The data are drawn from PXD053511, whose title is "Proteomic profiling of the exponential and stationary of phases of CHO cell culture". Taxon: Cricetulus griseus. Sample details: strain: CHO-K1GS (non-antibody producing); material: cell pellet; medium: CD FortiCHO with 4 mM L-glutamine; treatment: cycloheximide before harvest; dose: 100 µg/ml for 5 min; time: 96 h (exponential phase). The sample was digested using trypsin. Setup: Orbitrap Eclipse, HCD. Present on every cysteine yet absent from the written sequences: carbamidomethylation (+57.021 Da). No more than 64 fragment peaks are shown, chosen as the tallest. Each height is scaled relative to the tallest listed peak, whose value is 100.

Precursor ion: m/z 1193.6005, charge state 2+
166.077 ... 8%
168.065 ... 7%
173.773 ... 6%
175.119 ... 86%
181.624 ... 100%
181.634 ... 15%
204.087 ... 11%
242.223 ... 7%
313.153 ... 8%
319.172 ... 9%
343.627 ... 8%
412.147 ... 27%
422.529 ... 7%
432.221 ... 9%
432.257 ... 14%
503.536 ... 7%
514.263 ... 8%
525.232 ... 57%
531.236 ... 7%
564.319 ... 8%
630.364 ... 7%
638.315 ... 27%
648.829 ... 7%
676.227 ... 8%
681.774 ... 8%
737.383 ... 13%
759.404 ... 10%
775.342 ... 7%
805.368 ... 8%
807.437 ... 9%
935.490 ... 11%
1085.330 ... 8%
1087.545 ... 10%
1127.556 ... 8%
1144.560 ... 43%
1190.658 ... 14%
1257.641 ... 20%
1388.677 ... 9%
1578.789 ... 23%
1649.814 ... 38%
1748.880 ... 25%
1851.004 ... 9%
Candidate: (pyro)-QDGQLLVAGSEDGVVQLFDISGR
Chance of being right: 0.99
PTMs: cyclisation to pyroglutamate on the N-terminus
Elemental formula: C103H164N28O37
Theoretical neutral mass: 2385.1812 Da
Mass error: +2.2 ppm
Explained intensity: 48%
Backbone bonds with an ion: 11 of 22
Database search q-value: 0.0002
Neutral mass: 2385.186 Da
Assigned peaks:
y1 175.119
b5 525.232
y16 1649.814
b6 638.315
b4 412.147
y17 1748.880
y15 1578.789
y11 1190.658
y4 432.257
b7 737.383
y8 935.490
y7 807.437
y3 319.172
Likely also present: ASGASILSTLANLEGEETFEATMLGQAEEVVQER/3 at m/z 1194.25, with y3 432.221, y6 759.404, y9 1087.545, y10 1144.560, y11 1257.641, y12 1388.677